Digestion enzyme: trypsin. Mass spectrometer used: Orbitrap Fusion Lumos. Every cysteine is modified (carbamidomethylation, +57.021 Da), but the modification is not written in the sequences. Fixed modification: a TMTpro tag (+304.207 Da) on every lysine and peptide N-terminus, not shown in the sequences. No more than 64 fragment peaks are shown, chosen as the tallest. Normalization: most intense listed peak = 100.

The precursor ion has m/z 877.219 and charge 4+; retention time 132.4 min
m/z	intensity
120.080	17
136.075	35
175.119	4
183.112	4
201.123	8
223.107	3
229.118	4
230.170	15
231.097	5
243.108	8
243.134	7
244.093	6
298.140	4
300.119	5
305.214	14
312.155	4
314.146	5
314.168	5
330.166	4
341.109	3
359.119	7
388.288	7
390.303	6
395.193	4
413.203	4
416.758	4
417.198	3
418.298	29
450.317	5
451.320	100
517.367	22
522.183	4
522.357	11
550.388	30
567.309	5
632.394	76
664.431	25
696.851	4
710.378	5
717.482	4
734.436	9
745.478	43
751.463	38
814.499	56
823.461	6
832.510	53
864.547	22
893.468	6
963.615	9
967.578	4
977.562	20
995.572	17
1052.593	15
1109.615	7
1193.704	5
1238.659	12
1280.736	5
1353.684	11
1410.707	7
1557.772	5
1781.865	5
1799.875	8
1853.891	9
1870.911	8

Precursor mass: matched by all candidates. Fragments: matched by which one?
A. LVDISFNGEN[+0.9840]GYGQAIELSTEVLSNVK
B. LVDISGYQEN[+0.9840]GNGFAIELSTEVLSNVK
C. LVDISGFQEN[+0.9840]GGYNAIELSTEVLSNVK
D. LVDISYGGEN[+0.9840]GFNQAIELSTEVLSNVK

It is D, LVDISYGGEN[+0.9840]GFNQAIELSTEVLSNVK.

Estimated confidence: firm, 99%
Matched peaks:
immonium F: 120.08
immonium Y: 136.08
internal IS-H2O: 183.11
internal IS: 201.12
internal DI: 229.12
internal TE: 231.10
internal NQ: 243.11
internal IE: 243.13
internal GGE: 244.09
tag ion: 305.21
internal ELS-H2O: 312.16
internal NQA: 314.15
internal AIE: 314.17
internal ELS: 330.17
internal GGEN[+0.9840]: 359.12
a1: 390.30
internal STEV: 417.20
b1: 418.30
y1: 451.32
b2: 517.37
y2: 550.39
b3: 632.39
y3: 664.43
a4: 717.48
y4-NH3: 734.44
b4: 745.48
y4: 751.46
b5-H2O: 814.50
b5: 832.51
y5: 864.55
y6: 963.62
a6: 967.58
b6-H2O: 977.56
b6: 995.57
b7: 1052.59
b8: 1109.62
y8: 1193.70
b9: 1238.66
y9: 1280.74
b10: 1353.68
b11: 1410.71
b12: 1557.77
b14-H2O: 1781.87
b14: 1799.88
b15-NH3: 1853.89
b15: 1870.91